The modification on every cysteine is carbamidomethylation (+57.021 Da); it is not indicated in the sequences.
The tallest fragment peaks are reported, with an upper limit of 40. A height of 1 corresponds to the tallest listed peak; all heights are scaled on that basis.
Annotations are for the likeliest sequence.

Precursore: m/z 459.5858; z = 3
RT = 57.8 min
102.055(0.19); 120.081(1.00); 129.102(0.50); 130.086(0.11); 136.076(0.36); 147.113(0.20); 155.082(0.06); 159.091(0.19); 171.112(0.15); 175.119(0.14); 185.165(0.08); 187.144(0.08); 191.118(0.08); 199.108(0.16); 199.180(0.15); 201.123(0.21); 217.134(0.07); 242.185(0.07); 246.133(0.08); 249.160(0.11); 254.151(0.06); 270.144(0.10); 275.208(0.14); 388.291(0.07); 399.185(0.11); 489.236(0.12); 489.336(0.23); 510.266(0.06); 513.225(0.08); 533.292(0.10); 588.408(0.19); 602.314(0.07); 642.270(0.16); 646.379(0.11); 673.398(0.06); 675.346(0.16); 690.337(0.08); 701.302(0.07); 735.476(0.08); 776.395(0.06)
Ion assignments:
y1 +K 147.11
y2 +K 275.21
y3 +L 388.29
y4 +T 489.34
y5 +V 588.41
y6 +F 735.48
b2 +[+26.0157]-TA 199.11
b3 +A 270.14
b4 +E 399.19
b5 +N 513.23
b6 +E 642.27
y1-H2O 129.10
y1-NH3 130.09
a2 171.11
internal VT 201.12
internal LK 242.19
Imm-E 102.06
Imm-F 120.08
Matches:
- [+26.0157]-TAAENEFVTLKK (0.85)
- anything else (0.15)
Mods: an acetaldehyde adduct on the N-terminus; Mass error: +0.6 ppm; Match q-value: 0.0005; Measured neutral mass: 1375.736 Da

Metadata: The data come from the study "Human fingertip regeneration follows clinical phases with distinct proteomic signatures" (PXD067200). Material from Homo sapiens was analysed. The sample: material: wound fluid; clinical group: fingertip amputation wound; treatment: silicone finger cap. The sample was digested using trypsin. Note that the instrument was Q Exactive HF.